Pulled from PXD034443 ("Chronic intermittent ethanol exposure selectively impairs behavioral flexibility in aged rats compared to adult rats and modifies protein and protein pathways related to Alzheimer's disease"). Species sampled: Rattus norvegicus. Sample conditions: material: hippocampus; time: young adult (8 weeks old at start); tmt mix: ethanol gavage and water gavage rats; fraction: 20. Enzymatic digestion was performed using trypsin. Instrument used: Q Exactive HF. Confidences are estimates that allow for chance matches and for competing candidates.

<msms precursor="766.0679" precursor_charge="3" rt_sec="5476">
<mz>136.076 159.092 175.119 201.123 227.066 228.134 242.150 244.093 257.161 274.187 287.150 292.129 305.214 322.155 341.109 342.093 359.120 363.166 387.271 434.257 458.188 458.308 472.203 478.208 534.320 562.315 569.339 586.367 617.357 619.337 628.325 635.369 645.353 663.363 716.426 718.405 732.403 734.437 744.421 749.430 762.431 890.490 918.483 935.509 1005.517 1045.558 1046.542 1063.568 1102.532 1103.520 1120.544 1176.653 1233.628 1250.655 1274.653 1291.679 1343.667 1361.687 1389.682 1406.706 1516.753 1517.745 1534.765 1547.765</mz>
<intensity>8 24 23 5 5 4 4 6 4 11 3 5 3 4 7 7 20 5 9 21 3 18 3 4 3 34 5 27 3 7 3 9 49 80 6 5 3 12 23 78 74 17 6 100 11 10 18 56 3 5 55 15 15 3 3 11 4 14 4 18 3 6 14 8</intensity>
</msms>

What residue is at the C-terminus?
Arginine [R].

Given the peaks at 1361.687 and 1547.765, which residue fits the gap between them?
Spacing 186.078 -> tryptophan (W), residue mass 186.079.

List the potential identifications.
#1 (tmtpro)-EQTVQDDLQWYQALVR (firm, 99%)

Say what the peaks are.
- 136.08: immonium Y
- 159.09: immonium W
- 175.12: y1
- 201.12: internal-TV
- 228.13: internal-VQ
- 242.15: internal-LQ
- 244.09: internal-QD
- 257.16: y2-NH3
- 274.19: y2
- 292.13: internal-YQ
- 305.21: whole tag
- 359.12: internal-QDD
- 363.17: internal-YQA
- 387.27: y3
- 434.26: b1
- 458.19: internal-VQDD
- 458.31: y4
- 472.20: internal-QDDL
- 478.21: internal-QWY
- 534.32: a2
- 562.32: b2
- 569.34: y5-NH3
- 586.37: y5
- 635.37: a3
- 645.35: b3-H2O
- 663.36: b3
- 732.40: y6-NH3
- 734.44: a4
- 744.42: b4-H2O
- 749.43: y6
- 762.43: b4
- 890.49: b5
- 918.48: y7-NH3
- 935.51: y7
- 1005.52: b6
- 1046.54: y8-NH3
- 1063.57: y8
- 1102.53: b7-H2O
- 1103.52: b7-NH3
- 1120.54: b7
- 1176.65: y9
- 1233.63: b8
- 1274.65: y10-NH3
- 1291.68: y10
- 1343.67: b9-H2O
- 1361.69: b9
- 1389.68: y11-NH3
- 1406.71: y11
- 1516.75: y12-H2O
- 1517.75: y12-NH3
- 1534.77: y12
- 1547.77: b10

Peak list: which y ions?
y1, y2, y3, y4, y5, y6, y7, y8, y9, y10, y11 and y12.

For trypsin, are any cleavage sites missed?
Missed sites: 0.